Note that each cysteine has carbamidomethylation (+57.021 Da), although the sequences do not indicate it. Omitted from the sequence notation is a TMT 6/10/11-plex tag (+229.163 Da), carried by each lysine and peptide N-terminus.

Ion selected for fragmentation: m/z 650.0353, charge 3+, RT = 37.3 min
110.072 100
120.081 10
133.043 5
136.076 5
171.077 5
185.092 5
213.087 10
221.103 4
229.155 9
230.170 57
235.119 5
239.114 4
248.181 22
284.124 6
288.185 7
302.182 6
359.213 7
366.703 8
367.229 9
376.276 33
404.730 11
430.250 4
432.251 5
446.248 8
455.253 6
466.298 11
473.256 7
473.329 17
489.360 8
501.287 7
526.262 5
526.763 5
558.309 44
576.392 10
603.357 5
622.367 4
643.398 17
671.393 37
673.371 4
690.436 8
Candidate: EAAGIHTTTFNSIK (firm)
Precursor mass error: +0.5 ppm; Share of listed intensity explained: 70%; Bonds covered: 11 of 13; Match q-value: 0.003; Protein: Actin-1 (ACT1, Q8I4X0); Organism: Plasmodium falciparum; Observed mass: 1947.084 Da; Order not fixed by the main ion series: T8-F10
Labelled peaks:
110.072  imm H
120.081  imm F
221.103  internal-HT-H2O
230.170  cleaved tag
239.114  internal-HT
359.213  b1
376.276  y1
404.730  b6^2
430.250  b2
446.248  b7-H2O^2
455.253  b7^2
489.360  y2
501.287  b3
558.309  b4
576.392  y3
643.398  a5
671.393  b5
690.436  y4

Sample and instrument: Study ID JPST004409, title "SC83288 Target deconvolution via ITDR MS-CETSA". organism=Plasmodium falciparum. Target deconvolution of the antimalarial compound SC83288 in live Plasmodium falciparum using isothermal dose-response mass spectrometry cellular thermal shift assay (ITDR-MS-CETSA). Cells were treated with a 10-point drug concentration range plus DMSO, heated at one of four temperatures (37, 50, 55, 60 °C), and the dose series was multiplexed by TMT labelling and split into 20 high-pH fractions per temperature. Conditions of this sample: run type: fraction series; material: live cells; treatment: SC83288 dose series and vehicle (DMSO); thermal challenge temperature: 37 °C; TMT channels: 10-point SC83288 concentration range and DMSO; fraction: 8. Enzyme used for proteolysis: trypsin. MS2 spectra: HCD, acquired on Q Exactive.